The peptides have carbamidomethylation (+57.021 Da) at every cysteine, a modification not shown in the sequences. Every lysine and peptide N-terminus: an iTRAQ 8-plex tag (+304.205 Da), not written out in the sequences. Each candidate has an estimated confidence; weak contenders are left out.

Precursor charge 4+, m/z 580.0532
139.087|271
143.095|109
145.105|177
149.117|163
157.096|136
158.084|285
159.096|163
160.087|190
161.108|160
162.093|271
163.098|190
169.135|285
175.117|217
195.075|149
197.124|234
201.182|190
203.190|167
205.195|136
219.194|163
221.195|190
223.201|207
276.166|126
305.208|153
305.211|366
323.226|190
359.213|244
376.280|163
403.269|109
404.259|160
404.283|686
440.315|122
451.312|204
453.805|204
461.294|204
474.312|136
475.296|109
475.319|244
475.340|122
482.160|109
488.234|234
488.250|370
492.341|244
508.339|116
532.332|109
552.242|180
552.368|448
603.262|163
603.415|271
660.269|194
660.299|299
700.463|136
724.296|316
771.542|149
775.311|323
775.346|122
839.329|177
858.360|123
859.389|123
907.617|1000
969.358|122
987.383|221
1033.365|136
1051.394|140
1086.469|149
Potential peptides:
- VAKPVVEM(ox)DGDEM(ox)TR (almost certain, 99%)
Chemical formula: C83[13C]14H165N25[15N]2O33S2
Calculated mass: 2316.1915 Da
Precursor error: -3.4 ppm
Intensity explained: 31%
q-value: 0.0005
Organism: Felis catus
Measured neutral mass: 2316.184 Da
Residues the ladder does not order: P4-V5, V6-M8, G10-D11, E12-M13
Fragment matches:
m/z 175.117: y1
m/z 276.166: y2
m/z 305.211: whole tag
m/z 376.280: a1
m/z 404.283: b1
m/z 475.319: b2
m/z 552.242: y4
m/z 552.368: b5^2
m/z 700.463: internal AKPV
m/z 724.296: y6
m/z 839.329: y7
m/z 907.617: b3
m/z 1051.394: y9-CH4SO

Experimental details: Sampled organism(s): Felis catus. Experimental condition: time: 7 days post-infection. Proteolysis: trypsin. The instrument used was TripleTOF 5600.